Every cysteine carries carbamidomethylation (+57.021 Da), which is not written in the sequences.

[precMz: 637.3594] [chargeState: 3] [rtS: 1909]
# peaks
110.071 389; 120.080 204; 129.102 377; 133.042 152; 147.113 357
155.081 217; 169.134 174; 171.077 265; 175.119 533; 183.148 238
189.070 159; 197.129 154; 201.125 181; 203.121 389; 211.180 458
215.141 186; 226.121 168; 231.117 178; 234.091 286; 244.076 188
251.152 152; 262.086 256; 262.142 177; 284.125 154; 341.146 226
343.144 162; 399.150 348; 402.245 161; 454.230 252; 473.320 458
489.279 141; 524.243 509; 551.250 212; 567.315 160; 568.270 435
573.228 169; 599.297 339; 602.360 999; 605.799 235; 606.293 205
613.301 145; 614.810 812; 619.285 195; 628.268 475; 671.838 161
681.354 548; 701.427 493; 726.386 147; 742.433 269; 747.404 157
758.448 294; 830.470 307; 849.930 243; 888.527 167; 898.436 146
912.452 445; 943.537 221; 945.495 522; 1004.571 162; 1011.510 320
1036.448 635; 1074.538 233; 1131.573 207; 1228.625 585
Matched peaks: imm H 110.071 | y1 175.119 | b2 251.152 | y4 402.245 | y5 489.279 | y6 602.360 | y7 701.427 | b6 742.433 | y8 758.448 | y16(2+) 830.470 | y10 943.537
ID: IHQHILPQGQGVLSGIGR
Probability: 99%
Modified residues: none
Elemental formula: C84H140N28O23
Calculated monoisotopic mass: 1909.0646 Da
Mass error: -4.3 ppm
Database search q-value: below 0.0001
Protein match: Nuclear pore complex protein Nup133 (NUP133, F1MM55)
Taxon: Bos taurus
Residues the ladder does not order: I1-H2, Q3-L6, P7-Q8, G9-Q10, G15-G17

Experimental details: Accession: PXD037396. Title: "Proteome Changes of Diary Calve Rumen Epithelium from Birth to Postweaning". Sampled organism(s): Bos taurus. Sample conditions: strain: Holstein; material: rumen epithelium. Digestion was done with trypsin. Acquired on Q Exactive HF with HCD.